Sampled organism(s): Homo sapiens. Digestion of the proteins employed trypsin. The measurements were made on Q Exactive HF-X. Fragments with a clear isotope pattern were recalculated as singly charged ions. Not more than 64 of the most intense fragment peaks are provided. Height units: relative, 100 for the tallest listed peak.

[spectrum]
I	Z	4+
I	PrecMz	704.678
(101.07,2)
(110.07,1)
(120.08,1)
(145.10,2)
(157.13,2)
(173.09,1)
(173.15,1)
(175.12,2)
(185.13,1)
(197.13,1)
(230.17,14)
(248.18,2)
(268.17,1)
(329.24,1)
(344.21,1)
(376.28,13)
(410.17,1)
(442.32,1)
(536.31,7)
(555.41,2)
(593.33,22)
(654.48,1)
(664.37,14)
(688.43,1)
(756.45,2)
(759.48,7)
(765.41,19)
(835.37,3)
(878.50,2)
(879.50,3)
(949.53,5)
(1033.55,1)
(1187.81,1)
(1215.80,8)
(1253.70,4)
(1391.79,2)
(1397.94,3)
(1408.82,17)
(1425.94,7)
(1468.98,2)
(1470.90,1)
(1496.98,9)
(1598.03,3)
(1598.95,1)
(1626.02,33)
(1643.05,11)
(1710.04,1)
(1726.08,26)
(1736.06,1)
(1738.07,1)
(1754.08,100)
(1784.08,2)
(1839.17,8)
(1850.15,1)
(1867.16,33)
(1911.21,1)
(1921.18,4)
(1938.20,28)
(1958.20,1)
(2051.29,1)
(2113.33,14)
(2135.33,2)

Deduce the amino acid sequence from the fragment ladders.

Neutral precursor mass: 2814.683 Da, from m/z 704.678 at charge 4+.

y series read C-terminus first; origin at water plus a proton (19.018):
y1 376.28: +357.26 = K(+229.16)
y2 536.31: +160.03 = C(+57.02)
y3 593.33: +57.02 = G
y4 664.37: +71.04 = A
y5 765.41: +101.04 = T
y6 878.50: +113.09 = L/I
y7 949.53: +71.03 = A
Beyond the last y ion, up to the whole peptide (MH+): 1866.16 = a stretch of undetermined residues

b series | from N-terminus | start H+ (1.007):
b? 759.48: +758.47 = a stretch of undetermined residues
b? 1215.80: +456.32 = a gap that could be K(+229.16) + V
b? 1425.94: +210.14 = a gap that could be L/I + P
b? 1496.98: +71.04 = A
b? 1626.02: +129.04 = E
b? 1754.08: +128.06 = Q
b? 1867.16: +113.08 = L/I
b? 1938.20: +71.04 = A
b? 2051.29: +113.09 = L/I

So far the sequence reads [758.47 Da][456.32 Da][210.14 Da]AEQLALTAGC[Carbamidomethyl]K[TMT6plex], with masses in place of the unread parts. L stands for leucine or isoleucine, which have the same mass.

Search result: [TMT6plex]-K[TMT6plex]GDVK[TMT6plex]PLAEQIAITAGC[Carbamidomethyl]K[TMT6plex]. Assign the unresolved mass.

The gap of 758.47 is [TMT6plex]-K[TMT6plex]GD, calculated 758.469.
The gap of 456.32 is VK[TMT6plex], calculated 456.326.
The gap of 210.14 is PL, calculated 210.137.
Calculated mass 2814.681 Da; observed 2814.683 Da.

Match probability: 0.99
Fragment assignments: Q immonium at 101.07 | TA-CO internal at 145.10 | LA-CO internal at 157.13 | TA internal at 173.09 | LA internal at 185.13 | intact tag at 230.17 | y1 at 376.28 | y2 at 536.31 | y3 at 593.33 | y4 at 664.37 | b3 at 759.48 | y5 at 765.41 | y6 at 878.50 | y7 at 949.53 | a5 at 1187.81 | b5 at 1215.80 | a7 at 1397.94 | b7 at 1425.94 | a8 at 1468.98 | b8 at 1496.98 | a9 at 1598.03 | b9 at 1626.02 | a10 at 1726.08 | b10-H2O at 1736.06 | b10 at 1754.08 | a11 at 1839.17 | b11-NH3 at 1850.15 | b11 at 1867.16 | b12-NH3 at 1921.18 | b12 at 1938.20 | b13 at 2051.29